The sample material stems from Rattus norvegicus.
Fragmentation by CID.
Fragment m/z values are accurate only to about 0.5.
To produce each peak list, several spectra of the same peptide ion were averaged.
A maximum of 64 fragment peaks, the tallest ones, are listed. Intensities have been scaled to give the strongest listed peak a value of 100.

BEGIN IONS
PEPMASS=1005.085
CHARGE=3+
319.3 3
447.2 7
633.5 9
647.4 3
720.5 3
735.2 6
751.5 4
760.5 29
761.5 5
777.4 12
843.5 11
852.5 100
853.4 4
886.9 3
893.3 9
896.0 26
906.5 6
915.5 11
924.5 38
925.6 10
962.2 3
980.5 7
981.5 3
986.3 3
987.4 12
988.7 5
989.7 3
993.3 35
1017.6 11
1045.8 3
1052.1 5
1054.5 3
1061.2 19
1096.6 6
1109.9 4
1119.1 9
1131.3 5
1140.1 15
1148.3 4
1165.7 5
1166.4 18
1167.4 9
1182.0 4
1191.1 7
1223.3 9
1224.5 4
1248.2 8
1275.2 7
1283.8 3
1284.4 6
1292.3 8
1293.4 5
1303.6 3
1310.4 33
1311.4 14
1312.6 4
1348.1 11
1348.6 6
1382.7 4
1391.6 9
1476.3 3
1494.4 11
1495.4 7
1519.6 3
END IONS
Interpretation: VGFSQSESASGEGSPSPEEEEEGSGEGASGR, probability 99%
Mods: none
Theoretical neutral mass: 3012.2341 Da
Matched intensity: 74%
Source protein: Periaxin (Prx, Q63425)
Species: Rattus norvegicus
Stretches of unproven order: V1-Q5, S6-E7, G11-E12, P15-S16, P17-E18, G23-S24, G25-E26, G27-A28, G30-R31
Annotated peaks: {"447.2": "y5", "633.5": "y7", "777.4": "y9", "906.5": "y10", "647.4": "y13^2", "1519.6": "y15", "760.5": "y15^2", "852.5": "y17^2", "896.0": "y18^2", "924.5": "y19^2", "1017.6": "y21^2", "1061.2": "y22^2", "1096.6": "y23^2", "1140.1": "y24^2", "1248.2": "y26^2", "735.2": "b7", "893.3": "b9", "1166.4": "b12", "1223.3": "b13", "1310.4": "b14", "1494.4": "b16", "1054.5": "b21^2", "1119.1": "b22^2", "1191.1": "b24^2", "1348.1": "b28^2", "1391.6": "b29^2", "843.5": "y17-18^2", "886.9": "y18-18^2", "915.5": "y19-18^2", "1148.3": "b12-18", "1109.9": "b22-18^2", "1182.0": "b24-18^2", "1167.4": "b12+i", "1224.5": "b13+i", "1311.4": "b14+i", "1495.4": "b16+i"}